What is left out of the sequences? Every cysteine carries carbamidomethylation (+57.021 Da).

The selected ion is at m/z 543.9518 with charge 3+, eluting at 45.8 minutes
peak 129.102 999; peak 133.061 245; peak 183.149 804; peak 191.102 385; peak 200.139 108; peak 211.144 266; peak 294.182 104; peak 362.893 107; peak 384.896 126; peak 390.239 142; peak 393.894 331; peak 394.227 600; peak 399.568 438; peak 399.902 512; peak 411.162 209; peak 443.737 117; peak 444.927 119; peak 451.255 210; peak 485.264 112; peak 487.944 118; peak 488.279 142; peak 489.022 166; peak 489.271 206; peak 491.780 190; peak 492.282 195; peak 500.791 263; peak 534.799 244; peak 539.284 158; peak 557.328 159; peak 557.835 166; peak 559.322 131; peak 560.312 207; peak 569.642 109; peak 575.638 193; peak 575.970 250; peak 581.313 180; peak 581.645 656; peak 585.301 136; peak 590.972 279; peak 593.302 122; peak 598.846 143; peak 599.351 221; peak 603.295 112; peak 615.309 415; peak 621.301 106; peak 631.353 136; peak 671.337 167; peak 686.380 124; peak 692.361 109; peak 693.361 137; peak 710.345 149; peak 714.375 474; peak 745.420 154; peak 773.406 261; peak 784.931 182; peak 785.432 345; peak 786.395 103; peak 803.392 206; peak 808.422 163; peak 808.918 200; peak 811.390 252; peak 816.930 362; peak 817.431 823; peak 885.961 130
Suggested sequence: KTGAEGAVLDEAKNIN
ID confidence: 90%
Chemical formula: C68H116N20O26 | Mass error: -2.1 ppm | Explained intensity: 12% | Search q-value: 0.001 | Measured neutral mass: 1628.834 Da
Labelled peaks: 133.061 [y1], 488.279 [y4], 559.322 [y5], 803.392 [y7], 615.309 [b7], 714.375 [b8], 671.337 [y6-NH3], 686.380 [a8]

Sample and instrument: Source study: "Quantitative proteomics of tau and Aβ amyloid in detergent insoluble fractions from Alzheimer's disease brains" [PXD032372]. This one is from Homo sapiens. Experimental condition: material: frontal cortex; clinical group: Alzheimer's disease. Digested with Lys-N. The spectra come from Orbitrap Eclipse, and fragmentation was by HCD.